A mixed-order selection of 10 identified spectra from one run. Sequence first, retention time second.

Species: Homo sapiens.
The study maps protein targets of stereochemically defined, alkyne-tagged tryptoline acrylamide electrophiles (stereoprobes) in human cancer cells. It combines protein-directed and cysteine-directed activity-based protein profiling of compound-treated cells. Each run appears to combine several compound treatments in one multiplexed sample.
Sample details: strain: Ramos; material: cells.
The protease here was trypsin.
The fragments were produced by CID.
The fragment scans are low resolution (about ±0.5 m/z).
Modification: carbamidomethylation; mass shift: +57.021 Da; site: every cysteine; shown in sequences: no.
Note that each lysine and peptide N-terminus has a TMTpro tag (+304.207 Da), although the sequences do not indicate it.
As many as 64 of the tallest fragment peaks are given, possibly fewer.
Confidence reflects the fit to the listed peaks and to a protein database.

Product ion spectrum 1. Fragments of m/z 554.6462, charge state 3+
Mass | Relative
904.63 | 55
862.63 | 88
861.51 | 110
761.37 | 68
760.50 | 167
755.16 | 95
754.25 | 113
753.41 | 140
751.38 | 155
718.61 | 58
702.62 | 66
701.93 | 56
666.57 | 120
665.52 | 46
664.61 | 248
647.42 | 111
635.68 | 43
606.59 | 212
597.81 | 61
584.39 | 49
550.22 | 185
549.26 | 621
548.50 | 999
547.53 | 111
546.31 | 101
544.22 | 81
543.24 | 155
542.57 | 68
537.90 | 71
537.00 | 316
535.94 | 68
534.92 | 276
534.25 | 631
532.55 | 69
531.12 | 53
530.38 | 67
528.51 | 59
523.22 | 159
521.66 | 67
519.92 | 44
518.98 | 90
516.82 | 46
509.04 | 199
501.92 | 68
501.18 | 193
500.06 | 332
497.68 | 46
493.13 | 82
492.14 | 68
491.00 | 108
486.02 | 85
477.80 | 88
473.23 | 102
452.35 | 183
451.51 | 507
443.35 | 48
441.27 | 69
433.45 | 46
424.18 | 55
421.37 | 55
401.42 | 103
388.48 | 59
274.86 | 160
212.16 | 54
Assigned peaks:
- y4^2+, 401.42
- y1-H2O, 433.45
- y1, 451.51
- y1 13C, 452.35
- b5-H2O^2+, 491.00
- b5^2+, 500.06
- y2-H2O, 532.55
- b7^2+, 606.59
- y3-NH3, 647.42
- y3, 664.61
- y3 13C, 665.52
- b3, 760.50
- b3 13C, 761.37
- b4, 861.51
Rank 1: YYETHNVK
Est. probability: 0.99
Lower-ranked matches: nothing close
Eluted at 19.1 min

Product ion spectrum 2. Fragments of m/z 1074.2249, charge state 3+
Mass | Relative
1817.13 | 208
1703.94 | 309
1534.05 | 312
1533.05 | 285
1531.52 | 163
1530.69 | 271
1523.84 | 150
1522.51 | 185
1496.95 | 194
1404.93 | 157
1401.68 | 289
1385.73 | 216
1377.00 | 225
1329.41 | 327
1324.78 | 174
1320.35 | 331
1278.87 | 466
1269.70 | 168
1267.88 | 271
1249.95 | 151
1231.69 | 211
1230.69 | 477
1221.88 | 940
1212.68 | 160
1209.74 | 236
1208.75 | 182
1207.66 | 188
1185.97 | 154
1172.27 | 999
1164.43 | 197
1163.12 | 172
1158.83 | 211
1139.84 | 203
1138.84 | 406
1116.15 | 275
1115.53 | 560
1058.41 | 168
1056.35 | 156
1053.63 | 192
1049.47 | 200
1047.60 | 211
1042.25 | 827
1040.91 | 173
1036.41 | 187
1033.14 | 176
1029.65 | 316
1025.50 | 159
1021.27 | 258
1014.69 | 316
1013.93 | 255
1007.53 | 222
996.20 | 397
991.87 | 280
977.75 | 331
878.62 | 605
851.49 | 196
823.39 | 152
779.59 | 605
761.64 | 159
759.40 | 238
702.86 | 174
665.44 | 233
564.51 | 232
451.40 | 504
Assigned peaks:
- y1, 451.40
- y2, 564.51
- y3, 665.44
- y16^3+ or y9^2+, 702.86
- y4-H2O, 761.64
- y4, 779.59
- b5, 851.49
- y5, 878.62
- b15^2+, 977.75
- y6, 991.87
- y15^2+, 996.20
- b6, 1014.69
- b16-H2O^2+, 1033.14
- b16^2+, 1042.25
- y16^2+, 1053.63
- b7 or b17^2+, 1115.53
- y7, 1138.84
- y7 13C, 1139.84
- b18-H2O^2+, 1163.12
- b18^2+, 1172.27
- y18^2+, 1185.97
- b8-H2O or b19-H2O^2+, 1212.68
- b19^2+, 1221.88
- b8, 1230.69
- b8 13C, 1231.69
- y8-H2O or y19^2+, 1249.95
- y8, 1267.88
- b20-H2O^2+, 1269.70
- b20^2+, 1278.87
- b21-H2O^2+, 1320.35
- b21^2+, 1329.41
- b22-H2O^2+, 1377.00
- b22^2+, 1385.73
- b10-NH3 or y22^2+, 1401.68
- y9, 1404.93
- b13, 1703.94
Rank 1: DSSQEYTDSTGIDLHEFLVNTLK
Est. probability: 0.99
Lower-ranked matches: nothing close
Eluted at 136.6 min

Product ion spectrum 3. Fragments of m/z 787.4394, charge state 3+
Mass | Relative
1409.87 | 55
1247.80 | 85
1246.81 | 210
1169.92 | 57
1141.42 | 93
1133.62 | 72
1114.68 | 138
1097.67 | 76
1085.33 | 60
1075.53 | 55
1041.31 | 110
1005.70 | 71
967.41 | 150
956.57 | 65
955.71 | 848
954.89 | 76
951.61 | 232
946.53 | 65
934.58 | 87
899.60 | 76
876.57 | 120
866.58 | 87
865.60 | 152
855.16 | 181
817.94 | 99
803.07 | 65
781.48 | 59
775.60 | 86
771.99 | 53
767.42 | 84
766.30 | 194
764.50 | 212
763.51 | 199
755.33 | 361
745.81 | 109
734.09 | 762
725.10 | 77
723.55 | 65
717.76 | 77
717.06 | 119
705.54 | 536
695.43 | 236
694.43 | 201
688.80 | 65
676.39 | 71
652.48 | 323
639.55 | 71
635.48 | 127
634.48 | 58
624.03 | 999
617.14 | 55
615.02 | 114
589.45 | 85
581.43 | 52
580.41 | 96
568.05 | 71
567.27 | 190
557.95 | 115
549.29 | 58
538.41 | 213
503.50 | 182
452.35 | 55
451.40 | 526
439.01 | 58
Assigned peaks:
- y1, 451.40
- y1 13C, 452.35
- b7^2+, 503.50
- y2, 538.41
- y7^2+, 557.95
- b8^2+, 567.27
- b3, 589.45
- b9^2+, 624.03
- y3-H2O, 634.48
- y3-NH3, 635.48
- y3, 652.48
- b4, 676.39
- b10^2+, 705.54
- b11-H2O^2+, 725.10
- b11^2+, 734.09
- b5, 763.51
- y4-NH3, 764.50
- b13^2+, 855.16
- b6, 876.57
- b15-H2O^2+, 946.53
- y6, 951.61
- b15^2+, 955.71
- b7, 1005.70
- y7-NH3, 1097.67
- y7, 1114.68
- b8, 1133.62
- b9, 1246.81
- b9 13C, 1247.80
- b10, 1409.87
Rank 1: GNLSSLEQIYGLENSK
Est. probability: 0.99
Lower-ranked matches: nothing close
Eluted at 112.7 min

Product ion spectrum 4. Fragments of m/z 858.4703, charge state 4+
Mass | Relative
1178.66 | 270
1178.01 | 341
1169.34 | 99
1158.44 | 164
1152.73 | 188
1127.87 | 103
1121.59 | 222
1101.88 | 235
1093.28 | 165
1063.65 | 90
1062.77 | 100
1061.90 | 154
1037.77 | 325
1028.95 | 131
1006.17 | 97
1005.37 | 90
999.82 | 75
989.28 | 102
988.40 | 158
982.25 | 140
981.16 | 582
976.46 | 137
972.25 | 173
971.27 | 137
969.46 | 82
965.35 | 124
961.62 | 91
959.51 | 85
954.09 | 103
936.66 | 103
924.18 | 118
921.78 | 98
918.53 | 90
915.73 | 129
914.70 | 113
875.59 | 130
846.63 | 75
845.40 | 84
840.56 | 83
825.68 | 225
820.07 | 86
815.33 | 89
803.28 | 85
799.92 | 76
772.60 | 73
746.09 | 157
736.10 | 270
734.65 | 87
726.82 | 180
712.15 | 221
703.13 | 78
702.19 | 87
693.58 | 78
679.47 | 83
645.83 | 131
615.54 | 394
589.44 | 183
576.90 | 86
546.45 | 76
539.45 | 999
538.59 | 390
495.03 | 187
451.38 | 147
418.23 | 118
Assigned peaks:
- y1, 451.38
- y2, 538.59
- b2, 546.45
- b8^2+, 615.54
- y18^3+, 772.60
- b5, 875.59
- b13^2+, 914.70
- y14^2+, 924.18
- b14^2+, 971.27
- y15^2+, 981.16
- y16^2+, 1037.77
- y17^2+, 1101.88
- b17^2+, 1127.87
- y18^2+, 1158.44
- y8, 1178.01
Rank 1: IQNSQLQLQLNQDLSILHQDDGSSK
Est. probability: 0.99
Lower-ranked matches: nothing close
Eluted at 121.8 min

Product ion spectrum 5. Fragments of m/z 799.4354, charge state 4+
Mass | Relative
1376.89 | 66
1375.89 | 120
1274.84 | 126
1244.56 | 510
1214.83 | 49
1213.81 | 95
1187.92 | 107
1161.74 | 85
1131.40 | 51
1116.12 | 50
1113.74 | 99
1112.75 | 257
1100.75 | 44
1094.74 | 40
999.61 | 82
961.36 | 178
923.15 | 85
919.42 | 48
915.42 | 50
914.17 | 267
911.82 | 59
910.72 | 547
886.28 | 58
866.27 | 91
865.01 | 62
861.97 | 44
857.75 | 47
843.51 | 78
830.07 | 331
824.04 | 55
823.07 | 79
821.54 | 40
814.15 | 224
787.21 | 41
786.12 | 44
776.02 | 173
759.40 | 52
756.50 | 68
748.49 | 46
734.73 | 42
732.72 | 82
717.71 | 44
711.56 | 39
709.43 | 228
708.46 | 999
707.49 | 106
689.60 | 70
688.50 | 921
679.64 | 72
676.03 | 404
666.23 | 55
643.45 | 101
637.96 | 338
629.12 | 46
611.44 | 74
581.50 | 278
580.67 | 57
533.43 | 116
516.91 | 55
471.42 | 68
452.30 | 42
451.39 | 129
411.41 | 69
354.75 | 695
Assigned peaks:
- y3^2+, 354.75
- y4^2+, 411.41
- y1, 451.39
- y1 13C, 452.30
- b2, 533.43
- b7^2+, 581.50
- y2, 611.44
- b8^2+, 637.96
- y9^2+, 676.03
- b9^2+, 688.50
- y3, 708.46
- y3 13C, 709.43
- y10^2+, 732.72
- b4, 759.40
- y11^2+, 776.02
- b12-H2O^2+, 814.15
- y4, 821.54
- b12^2+, 823.07
- y13^2+, 861.97
- y14^2+, 910.72
- b14-H2O^2+, 914.17
- b5, 919.42
- b14^2+, 923.15
- y15^2+, 961.36
- b18^2+, 1131.40
- b7, 1161.74
- b19^2+, 1187.92
- b20^2+, 1244.56
- b8, 1274.84
- b9, 1375.89
- b9 13C, 1376.89
Rank 1: EVPECLEITPTASLPGDFLIPCK
Est. probability: 0.99
Lower-ranked matches: nothing close
Eluted at 167.7 min

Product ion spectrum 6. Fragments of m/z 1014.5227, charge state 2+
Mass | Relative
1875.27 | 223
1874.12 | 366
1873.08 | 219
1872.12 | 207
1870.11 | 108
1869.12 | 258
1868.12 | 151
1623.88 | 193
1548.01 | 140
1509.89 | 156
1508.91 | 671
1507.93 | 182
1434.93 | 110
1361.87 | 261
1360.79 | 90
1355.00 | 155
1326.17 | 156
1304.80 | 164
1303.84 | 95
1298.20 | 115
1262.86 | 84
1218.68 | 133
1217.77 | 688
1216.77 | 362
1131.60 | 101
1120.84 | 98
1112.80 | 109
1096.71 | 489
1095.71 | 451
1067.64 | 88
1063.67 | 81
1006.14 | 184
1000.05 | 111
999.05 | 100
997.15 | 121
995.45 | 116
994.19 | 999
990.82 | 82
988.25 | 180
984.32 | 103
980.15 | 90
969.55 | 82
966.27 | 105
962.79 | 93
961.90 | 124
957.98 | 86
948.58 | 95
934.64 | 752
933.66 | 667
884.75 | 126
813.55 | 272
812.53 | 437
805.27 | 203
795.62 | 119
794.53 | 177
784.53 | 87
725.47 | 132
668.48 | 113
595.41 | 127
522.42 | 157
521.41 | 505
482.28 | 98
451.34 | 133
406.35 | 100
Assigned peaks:
- b1, 406.35
- y3, 482.28
- b2, 521.41
- b2 13C, 522.42
- y4, 595.41
- b3, 668.48
- b4, 725.47
- a5, 784.53
- b5-H2O, 794.53
- b5, 812.53
- b5 13C, 813.55
- y7, 933.66
- b7-H2O, 948.58
- a8, 1067.64
- b8, 1095.71
- y10, 1216.77
- y11, 1303.84
- y12, 1360.79
- y13, 1507.93
Rank 1: TDFGSPGEPQIIFCR
Est. probability: 0.99
Lower-ranked matches: nothing close
Eluted at 95.4 min

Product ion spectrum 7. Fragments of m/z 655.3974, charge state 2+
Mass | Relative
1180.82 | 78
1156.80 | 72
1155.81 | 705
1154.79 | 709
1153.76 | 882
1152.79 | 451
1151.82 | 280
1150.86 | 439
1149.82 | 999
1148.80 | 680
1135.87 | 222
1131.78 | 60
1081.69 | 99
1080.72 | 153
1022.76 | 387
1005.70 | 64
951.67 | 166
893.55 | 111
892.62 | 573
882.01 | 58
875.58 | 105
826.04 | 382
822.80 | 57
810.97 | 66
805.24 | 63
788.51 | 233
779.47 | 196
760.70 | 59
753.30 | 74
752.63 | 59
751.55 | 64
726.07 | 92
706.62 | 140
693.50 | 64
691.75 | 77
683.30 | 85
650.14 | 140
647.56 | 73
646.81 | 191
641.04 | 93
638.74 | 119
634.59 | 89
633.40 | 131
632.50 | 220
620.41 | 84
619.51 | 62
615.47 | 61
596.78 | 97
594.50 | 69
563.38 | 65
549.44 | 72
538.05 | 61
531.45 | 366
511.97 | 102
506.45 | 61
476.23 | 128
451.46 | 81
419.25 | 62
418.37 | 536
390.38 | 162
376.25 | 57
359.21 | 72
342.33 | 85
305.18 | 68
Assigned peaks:
- y3-NH3, 342.33
- y3, 359.21
- a1 or y6^2+, 390.38
- b1, 418.37
- b1 13C, 419.25
- b2, 531.45
- a3, 632.50
- y6, 779.47
- b4, 788.51
- y7-NH3, 875.58
- y7, 892.62
- y7 13C, 893.55
- b5, 951.67
- b6-NH3, 1005.70
- b6, 1022.76
- b7, 1135.87
Rank 1: LIEQYALR
Est. probability: 0.99
Lower-ranked matches: nothing close
Eluted at 70.5 min

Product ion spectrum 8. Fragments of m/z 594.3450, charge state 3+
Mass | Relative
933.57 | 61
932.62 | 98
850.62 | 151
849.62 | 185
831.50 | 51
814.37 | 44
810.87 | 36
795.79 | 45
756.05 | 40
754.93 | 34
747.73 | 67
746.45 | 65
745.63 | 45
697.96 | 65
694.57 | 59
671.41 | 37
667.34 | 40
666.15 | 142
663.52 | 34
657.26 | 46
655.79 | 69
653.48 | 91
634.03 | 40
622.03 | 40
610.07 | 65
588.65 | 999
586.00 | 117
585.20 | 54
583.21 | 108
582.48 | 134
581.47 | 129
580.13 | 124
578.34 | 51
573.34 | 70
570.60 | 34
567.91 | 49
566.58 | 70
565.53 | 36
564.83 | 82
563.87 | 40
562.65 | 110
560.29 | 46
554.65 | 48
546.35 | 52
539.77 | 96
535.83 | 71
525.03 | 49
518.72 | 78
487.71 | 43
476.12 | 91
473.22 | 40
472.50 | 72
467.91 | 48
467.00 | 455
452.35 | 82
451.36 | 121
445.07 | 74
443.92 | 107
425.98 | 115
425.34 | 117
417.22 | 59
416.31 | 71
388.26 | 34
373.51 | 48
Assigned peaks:
- y5^2+, 425.34
- y1, 451.36
- b5^2+, 467.00
- y6^2+, 476.12
- b7^2+, 564.83
- b2, 581.47
- p-H2O^3+, 588.65
- y3, 653.48
- b9^2+, 666.15
- b3, 694.57
- y5, 849.62
- b5, 932.62
Rank 1: FEIHTPVSDK
Est. probability: 0.99
Lower-ranked matches: nothing close
Eluted at 53.6 min

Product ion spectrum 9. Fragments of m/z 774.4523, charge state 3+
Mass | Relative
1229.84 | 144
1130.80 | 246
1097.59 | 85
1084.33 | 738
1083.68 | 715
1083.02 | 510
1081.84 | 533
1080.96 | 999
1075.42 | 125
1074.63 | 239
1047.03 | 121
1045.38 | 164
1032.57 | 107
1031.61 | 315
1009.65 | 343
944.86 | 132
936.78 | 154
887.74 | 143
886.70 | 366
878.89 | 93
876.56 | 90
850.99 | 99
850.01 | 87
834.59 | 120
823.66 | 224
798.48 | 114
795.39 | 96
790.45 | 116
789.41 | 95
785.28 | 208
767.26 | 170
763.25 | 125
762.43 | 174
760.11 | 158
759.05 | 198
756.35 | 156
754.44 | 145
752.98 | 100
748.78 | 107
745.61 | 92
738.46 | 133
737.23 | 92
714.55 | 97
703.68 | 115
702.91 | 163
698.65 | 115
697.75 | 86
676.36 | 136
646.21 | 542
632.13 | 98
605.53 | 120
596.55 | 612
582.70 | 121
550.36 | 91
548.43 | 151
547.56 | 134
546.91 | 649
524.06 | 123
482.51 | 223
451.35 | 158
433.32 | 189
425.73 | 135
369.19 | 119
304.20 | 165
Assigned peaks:
- y2, 304.20
- y3, 433.32
- b3^2+, 482.51
- b4^2+, 546.91
- y4, 548.43
- b5^2+, 596.55
- b6^2+, 646.21
- y5, 676.36
- b7^2+, 702.91
- b8^2+, 767.26
- y6, 789.41
- b9^2+, 823.66
- b10-H2O^2+, 878.89
- b12^2+, 1009.65
- y8, 1031.61
- y8 13C, 1032.57
- y9, 1130.80
- y10, 1229.84
Rank 1: KILEVVNQIQDEER
Est. probability: 0.99
Lower-ranked matches: nothing close
Eluted at 102.8 min

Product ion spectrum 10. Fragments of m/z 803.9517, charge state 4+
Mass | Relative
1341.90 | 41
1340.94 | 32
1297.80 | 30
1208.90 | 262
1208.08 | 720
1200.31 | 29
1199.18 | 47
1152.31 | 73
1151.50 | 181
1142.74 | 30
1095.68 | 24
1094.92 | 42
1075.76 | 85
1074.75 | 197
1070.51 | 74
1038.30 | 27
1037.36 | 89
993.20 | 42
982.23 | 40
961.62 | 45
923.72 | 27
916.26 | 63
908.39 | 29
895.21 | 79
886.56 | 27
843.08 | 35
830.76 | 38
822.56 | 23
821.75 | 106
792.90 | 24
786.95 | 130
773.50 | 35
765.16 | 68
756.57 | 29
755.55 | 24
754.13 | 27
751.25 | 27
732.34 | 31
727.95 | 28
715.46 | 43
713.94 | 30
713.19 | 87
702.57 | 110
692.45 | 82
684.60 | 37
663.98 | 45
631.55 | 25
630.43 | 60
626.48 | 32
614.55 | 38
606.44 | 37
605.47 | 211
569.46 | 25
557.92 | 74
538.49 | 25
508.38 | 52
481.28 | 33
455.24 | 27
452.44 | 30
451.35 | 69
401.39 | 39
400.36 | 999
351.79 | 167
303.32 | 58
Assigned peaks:
- y3^2+, 303.32
- y4^2+, 351.79
- y5^2+, 400.36
- y1, 451.35
- y2, 508.38
- y3, 605.47
- y3 13C, 606.44
- y4, 702.57
- y11^2+, 713.19
- y12^2+, 786.95
- b13^2+, 821.75
- y13^2+, 843.08
- b14^2+, 895.21
- b15^2+, 923.72
- b7, 961.62
- b17^2+, 1037.36
- b8, 1074.75
- b8 13C, 1075.76
- b19^2+, 1151.50
- b20^2+, 1208.08
- y22^2+, 1297.80
Rank 1: QEGLDGGLPEEVLFGNLDLLPPPGK
Est. probability: 0.99
Lower-ranked matches: nothing close
Eluted at 174.5 min